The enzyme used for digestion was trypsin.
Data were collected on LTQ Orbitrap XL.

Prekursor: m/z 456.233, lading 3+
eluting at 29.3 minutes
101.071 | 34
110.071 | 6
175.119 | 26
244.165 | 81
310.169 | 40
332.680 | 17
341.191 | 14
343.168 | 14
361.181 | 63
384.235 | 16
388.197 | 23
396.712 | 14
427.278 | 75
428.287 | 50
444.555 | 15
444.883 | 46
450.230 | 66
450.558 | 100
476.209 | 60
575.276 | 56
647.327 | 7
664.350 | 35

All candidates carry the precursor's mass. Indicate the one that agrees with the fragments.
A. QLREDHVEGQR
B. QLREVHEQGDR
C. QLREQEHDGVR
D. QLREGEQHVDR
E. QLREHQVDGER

QLREHQVDGER, labeled E. Tally of matched b and y ions: 1 for A, 1 for B, 1 for C, 1 for D and 7 for E.

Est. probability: 99%
Identified fragments: a_1 101.071, immonium H 110.071, y_1 175.119, b_5++ 332.680, y_3-H2O 343.168, y_3 361.181, b_6-NH3++ 388.197, b_6++ 396.712, parent-H2O+++ 450.230, parent-NH3+++ 450.558, y_4 476.209, y_5 575.276, b_5-NH3 647.327, b_5 664.350